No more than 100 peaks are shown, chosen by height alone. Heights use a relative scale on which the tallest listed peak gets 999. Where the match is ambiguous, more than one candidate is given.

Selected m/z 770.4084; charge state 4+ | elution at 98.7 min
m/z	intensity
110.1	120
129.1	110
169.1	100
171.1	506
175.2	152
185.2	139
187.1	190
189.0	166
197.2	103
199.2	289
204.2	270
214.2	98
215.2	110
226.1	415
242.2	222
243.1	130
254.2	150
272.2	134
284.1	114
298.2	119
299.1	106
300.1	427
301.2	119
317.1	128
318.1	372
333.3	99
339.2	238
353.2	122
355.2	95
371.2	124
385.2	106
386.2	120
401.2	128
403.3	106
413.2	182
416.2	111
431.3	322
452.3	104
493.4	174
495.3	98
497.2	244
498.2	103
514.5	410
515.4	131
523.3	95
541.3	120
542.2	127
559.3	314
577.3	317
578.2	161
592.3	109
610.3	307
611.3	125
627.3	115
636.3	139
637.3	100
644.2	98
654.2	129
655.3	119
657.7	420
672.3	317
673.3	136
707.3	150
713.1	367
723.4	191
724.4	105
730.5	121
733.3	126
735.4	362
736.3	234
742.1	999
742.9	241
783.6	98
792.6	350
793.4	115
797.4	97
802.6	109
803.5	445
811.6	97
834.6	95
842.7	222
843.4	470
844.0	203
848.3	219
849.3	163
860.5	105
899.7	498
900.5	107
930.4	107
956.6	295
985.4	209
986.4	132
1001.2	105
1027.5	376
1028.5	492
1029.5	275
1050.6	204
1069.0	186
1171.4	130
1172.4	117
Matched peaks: 204.2 (y2 +GK) | 333.3 (y3 +E) | 577.3 (y5 +PF) | 735.4 (y7 +GT) | 848.3 (y8 +L) | 985.4 (y9 +H) | 1171.4 (y10 +W) | 792.6 (y14²⁺) | 843.4 (y15²⁺ +T) | 899.7 (y16²⁺ +I) | 713.1 (y19³⁺ +PQL) | 803.5 (y22³⁺ +PSS) | 189.0 (b2 +ST) | 318.1 (b3 +E) | 431.3 (b4 +L) | 559.3 (b5 +Q) | 672.3 (b6 +L) | 129.1 (y1-H2O) | 187.1 (y2-NH3) | 171.1 (b2-H2O) | 300.1 (b3-H2O) | 413.2 (b4-H2O) | 541.3 (b5-H2O) | 742.1 (y20³⁺ or y13²⁺) | 110.1 (immonium H) | 578.2 (y5 M+1) | 673.3 (b6 M+1) | 986.4 (y9 M+1) | 1172.4 (y10 M+1)
Possible sequences: {"STELQLPSSPQLITTPTLWHLGTPFEGK": "secure"}
Mods: none; Chemical formula: C141H220N34O43; Theoretical neutral mass: 3077.6074 Da; Precursor mass error: -0.9 ppm; Explained intensity: 42%; Backbone bonds with an ion: 16 of 27; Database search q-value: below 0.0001; Observed mass: 3077.604 Da; Residues whose order the peaks leave open: S1-T2, P7-S9, P10-L12, T15-L18, G22-T23, P24-F25, G27-K28

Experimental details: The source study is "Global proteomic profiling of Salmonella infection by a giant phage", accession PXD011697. Biological source: Salmonella phage SPN3US. Experimental condition: material: cells; medium: M9CA medium with glucose. The proteins underwent trypsin digestion. Note that the instrument was Orbitrap Fusion Lumos. Expect fragment mass errors of up to 0.5 m/z.